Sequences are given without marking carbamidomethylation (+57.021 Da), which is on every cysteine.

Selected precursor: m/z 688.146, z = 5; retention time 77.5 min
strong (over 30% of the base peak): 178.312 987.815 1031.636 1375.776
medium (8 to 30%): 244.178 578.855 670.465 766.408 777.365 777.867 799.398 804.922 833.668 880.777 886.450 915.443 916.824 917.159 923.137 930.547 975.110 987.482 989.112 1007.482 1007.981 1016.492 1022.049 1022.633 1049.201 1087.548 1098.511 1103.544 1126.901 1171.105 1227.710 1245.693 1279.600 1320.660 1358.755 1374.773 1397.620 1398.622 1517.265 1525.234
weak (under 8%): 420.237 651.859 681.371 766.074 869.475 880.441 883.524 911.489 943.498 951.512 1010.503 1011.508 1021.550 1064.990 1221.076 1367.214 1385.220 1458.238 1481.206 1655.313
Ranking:
* YDLDFKSPDDPSRYISPDQLADLYKSFIK, very strong, 99%
Theoretical neutral mass: 3435.6875 Da | Matched intensity: 29% | Cleavages seen: 14 of 28 | Protein: Alpha-enolase (ENO1, P06733) | Protein's organism: Homo sapiens
Identified fragments:
y15^2 869.475
z2 244.178
z14^2 804.922
z23^3 880.441
z24^3 923.137
z26^3 1010.503
c6 799.398
c9 1098.511
c12 1397.620
c13^2 777.365
c15^2 915.443
c17^2 1007.482
c18^2 1064.990
c21^2 1221.076
c25^3 987.482
c26^3 1016.492
z7+H 883.524
z23^3 isotope 880.777
c25^3 isotope 987.815
c17^2 isotope 1007.981
c12 isotope 1398.622

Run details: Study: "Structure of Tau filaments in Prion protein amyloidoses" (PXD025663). Species: Homo sapiens. Digested with trypsin. The fragmentation method was EThcD, and the measurements were made on Orbitrap Fusion Lumos.